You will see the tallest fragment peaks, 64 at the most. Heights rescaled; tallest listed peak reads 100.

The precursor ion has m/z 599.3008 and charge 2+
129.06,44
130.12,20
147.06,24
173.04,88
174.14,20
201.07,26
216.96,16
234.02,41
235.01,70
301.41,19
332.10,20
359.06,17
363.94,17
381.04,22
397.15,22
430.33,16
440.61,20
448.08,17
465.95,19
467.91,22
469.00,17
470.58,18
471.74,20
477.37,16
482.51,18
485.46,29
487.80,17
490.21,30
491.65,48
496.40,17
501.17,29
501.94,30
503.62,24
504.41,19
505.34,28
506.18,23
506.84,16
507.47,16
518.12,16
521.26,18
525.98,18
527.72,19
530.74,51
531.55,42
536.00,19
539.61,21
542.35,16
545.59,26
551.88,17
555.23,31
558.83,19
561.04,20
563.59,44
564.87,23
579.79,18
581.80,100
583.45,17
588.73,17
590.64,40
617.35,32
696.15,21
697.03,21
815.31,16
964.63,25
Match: HPPSDSVLMSK, 0.95
Mods: none; Chemical formula: C51H84N14O17S; Monoisotopic mass: 1196.5860 Da; Mass error: +0.9 ppm; Explained intensity: 19%; Backbone bonds with an ion: 5 of 10; Precursor neutral mass: 1196.587 Da; Specificity: one end was not made by the enzyme; Order not fixed by the main ion series: S4-M9
Peak identities: y1-H2O+ 129.06, y1+ 147.06, b2-H2O+ or y2-NH3+ 216.96, y2+ 234.02, b2+ 235.01, b3+ 332.10, y10++ 530.74, prec-H2O++ 590.64, b8-H2O+ 815.31

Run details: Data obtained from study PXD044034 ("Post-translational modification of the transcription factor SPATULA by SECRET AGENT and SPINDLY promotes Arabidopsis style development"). The analysed material came from Arabidopsis thaliana. Proteolysis was carried out with trypsin. The spectra come from Orbitrap Fusion, and fragmentation was by HCD. Expect fragment mass errors of up to 0.5 m/z.